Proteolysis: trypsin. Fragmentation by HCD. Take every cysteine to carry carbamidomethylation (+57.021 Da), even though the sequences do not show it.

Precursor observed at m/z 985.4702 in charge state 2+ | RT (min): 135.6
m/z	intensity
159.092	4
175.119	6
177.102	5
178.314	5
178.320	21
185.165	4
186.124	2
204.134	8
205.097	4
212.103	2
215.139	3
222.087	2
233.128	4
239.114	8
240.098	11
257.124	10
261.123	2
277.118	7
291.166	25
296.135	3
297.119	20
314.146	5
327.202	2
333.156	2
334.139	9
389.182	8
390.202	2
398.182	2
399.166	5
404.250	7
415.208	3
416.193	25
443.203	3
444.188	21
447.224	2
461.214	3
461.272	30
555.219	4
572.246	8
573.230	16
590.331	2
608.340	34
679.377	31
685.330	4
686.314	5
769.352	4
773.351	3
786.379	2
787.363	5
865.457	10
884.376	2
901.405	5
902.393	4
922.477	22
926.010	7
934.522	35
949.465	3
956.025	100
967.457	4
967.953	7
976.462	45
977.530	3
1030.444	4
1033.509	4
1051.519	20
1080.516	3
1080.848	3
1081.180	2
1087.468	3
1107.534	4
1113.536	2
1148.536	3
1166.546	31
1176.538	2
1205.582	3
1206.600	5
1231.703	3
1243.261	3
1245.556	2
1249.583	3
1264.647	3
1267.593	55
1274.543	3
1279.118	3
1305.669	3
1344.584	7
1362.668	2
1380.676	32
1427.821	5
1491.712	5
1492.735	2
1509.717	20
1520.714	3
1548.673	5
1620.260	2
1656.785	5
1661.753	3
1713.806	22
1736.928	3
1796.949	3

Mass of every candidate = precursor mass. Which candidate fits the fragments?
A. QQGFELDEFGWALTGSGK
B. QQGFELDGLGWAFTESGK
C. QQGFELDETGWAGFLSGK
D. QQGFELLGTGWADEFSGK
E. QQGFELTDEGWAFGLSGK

Best fit: E

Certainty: very high, 99%
Ions assigned:
204.134  y2
291.166  y3
404.250  y4
461.272  y5
608.340  y6
679.377  y7
865.457  y8
922.477  y9
1051.519  y10
1166.546  y11
1267.593  y12
1380.676  y13
1509.717  y14
1656.785  y15
1713.806  y16
257.124  b2
314.146  b3
461.214  b4
186.124  y2-H2O
590.331  y6-H2O
1033.509  y10-H2O
1148.536  y11-H2O
1249.583  y12-H2O
1362.668  y13-H2O
1491.712  y14-H2O
239.114  b2-H2O
240.098  b2-NH3
296.135  b3-H2O
297.119  b3-NH3
443.203  b4-H2O
444.188  b4-NH3
572.246  b5-H2O
573.230  b5-NH3
685.330  b6-H2O
686.314  b6-NH3
786.379  b7-H2O
787.363  b7-NH3
901.405  b8-H2O
902.393  b8-NH3
1030.444  b9-H2O
1087.468  b10-H2O
1344.584  b12-H2O
1548.673  b14-H2O
1661.753  b15-H2O
976.462  precursor-H2O++
177.102  internal GF-CO
205.097  internal GF
215.139  internal LT
277.118  internal FE
333.156  internal QGF
334.139  internal GFE
390.202  internal FEL
447.224  internal GFEL
159.092  imm W